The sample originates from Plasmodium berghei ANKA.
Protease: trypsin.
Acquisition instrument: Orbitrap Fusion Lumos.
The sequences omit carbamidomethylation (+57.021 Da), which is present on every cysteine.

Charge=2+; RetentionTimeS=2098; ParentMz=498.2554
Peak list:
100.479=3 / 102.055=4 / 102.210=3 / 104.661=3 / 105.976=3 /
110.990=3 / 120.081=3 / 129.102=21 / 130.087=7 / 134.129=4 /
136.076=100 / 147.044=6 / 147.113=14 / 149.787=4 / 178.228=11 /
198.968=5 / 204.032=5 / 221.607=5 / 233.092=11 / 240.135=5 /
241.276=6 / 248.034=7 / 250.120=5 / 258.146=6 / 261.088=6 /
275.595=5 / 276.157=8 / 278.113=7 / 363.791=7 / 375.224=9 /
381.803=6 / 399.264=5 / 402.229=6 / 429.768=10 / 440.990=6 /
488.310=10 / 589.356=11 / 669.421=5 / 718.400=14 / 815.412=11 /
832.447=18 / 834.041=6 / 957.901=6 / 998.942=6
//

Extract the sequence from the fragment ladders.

The neutral mass calculated from the precursor m/z 498.2554 and charge 2+ is 994.496 Da.

y ions, from the C-terminus, starting at water plus a proton (19.018):
y1 147.113: +128.095 = K
y2 276.157: +129.044 = E
y3 375.224: +99.067 = V
y4 488.310: +113.086 = L/I
y5 589.356: +101.046 = T
y6 718.400: +129.044 = E
y7 832.447: +114.047 = N
Going from the last y ion to the whole peptide (MH+): 163.06 = Y

The match is YNETLVEK (calculated mass 994.497 Da). The steps do not tell L from I, so the letters chosen there are not shown by the ladders.

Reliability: 0.99
Ion assignments: 147.113 is y1, 276.157 is y2, 375.224 is y3, 488.310 is y4, 589.356 is y5, 718.400 is y6, 832.447 is y7, 278.113 is b2, 129.102 is y1-H2O, 130.087 is y1-NH3, 258.146 is y2-H2O, 815.412 is y7-NH3, 261.088 is b2-NH3, 250.120 is a2, 102.055 is imm. E, 136.076 is imm. Y